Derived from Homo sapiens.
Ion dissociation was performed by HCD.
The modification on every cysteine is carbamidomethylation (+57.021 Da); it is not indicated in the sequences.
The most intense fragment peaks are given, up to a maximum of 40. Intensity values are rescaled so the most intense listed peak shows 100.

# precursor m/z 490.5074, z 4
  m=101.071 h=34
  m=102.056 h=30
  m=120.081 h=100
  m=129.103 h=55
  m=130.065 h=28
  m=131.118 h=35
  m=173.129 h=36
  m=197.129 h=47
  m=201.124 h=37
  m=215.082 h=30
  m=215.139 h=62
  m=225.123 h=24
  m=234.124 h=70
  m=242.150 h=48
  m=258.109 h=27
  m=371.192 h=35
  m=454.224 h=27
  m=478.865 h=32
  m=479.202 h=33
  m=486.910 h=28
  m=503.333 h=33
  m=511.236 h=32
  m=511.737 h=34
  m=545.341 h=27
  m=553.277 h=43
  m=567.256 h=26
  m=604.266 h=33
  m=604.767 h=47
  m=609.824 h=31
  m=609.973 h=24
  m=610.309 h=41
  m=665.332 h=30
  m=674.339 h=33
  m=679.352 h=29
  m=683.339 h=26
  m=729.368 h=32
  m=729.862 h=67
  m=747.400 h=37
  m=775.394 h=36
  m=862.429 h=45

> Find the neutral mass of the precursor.
Mass (neutral) 1958.000 Da, computed as (m/z − 1.00728) × 4.

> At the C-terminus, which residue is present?
K (lysine).

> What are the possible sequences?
{"IQEIQELDKDDESLRK": 0.99}

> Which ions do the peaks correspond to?
503.333 is y(4), 747.400 is y(6), 862.429 is y(7), 553.277 is y(9)^2, 609.824 is y(10)^2, 674.339 is y(11)^2, 242.150 is b(2), 371.192 is b(3), 129.103 is y(1)-H2O, 665.332 is y(11)-H2O^2, 729.368 is y(12)-H2O^2, 729.862 is y(12)-NH3^2, 225.123 is b(2)-NH3, 101.071 is Imm-Q, 102.056 is Imm-E

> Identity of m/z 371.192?
The identity of the m/z 371.192 peak is b(3): the first 3 residues (IQE), charge 1+.

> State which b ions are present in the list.
b2 and b3.

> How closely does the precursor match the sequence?
Theoretical m/z = 490.5062, thus error = +2.5 ppm.

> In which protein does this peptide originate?
Rho GDP-dissociation inhibitor 1 (ARHGDIA, P52565), residues 35 to 50.